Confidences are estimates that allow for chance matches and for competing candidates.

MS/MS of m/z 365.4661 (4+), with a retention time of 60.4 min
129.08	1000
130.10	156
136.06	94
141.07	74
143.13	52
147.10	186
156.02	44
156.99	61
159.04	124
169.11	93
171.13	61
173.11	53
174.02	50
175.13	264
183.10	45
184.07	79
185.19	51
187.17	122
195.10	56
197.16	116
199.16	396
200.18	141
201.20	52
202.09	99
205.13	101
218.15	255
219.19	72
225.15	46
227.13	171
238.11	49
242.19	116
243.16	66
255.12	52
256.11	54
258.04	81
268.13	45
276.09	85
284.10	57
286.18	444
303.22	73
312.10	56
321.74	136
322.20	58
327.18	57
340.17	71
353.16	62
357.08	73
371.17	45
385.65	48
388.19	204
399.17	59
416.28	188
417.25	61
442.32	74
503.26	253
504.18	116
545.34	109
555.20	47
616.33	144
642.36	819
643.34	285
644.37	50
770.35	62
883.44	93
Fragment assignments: {"y1": 175.13, "b2-H2O": 187.17, "b2": 205.13, "b3": 276.09, "y2-NH3": 286.18, "y2": 303.22, "y5++": 321.74, "y6++": 385.65, "y3": 416.28, "y3 iso1": 417.25, "y7++": 442.32, "y4": 545.34, "y5": 642.36, "y5 iso1": 643.34, "y7": 883.44}
Putative IDs:
1. FGANSVLKPEIKR [99%]
Mods: none
Elemental formula: C66H111N19O18
Calculated mass: 1457.8354 Da
Matched intensity: 35%
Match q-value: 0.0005
Neutral mass: 1457.835 Da
Order not fixed by the main ion series: F1-G2, N4-V6

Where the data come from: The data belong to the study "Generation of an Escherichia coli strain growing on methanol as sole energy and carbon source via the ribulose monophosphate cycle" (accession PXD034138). The sample was prepared from Escherichia coli. The study compares the proteome of an ancestral methanol-dependent Escherichia coli strain (BW25113 ΔfrmA ΔtpiA expressing mdh, hps and phi) grown on methanol plus pyruvate with that of an evolved synthetic methylotroph grown on methanol alone. Five biological replicate cultures per strain were harvested at mid-exponential phase and analysed by label-free proteomics. Sample conditions: material: cells. The digesting enzyme was trypsin. Instrument of acquisition: Orbitrap Fusion Lumos. Fragment m/z values are accurate only to about 0.5.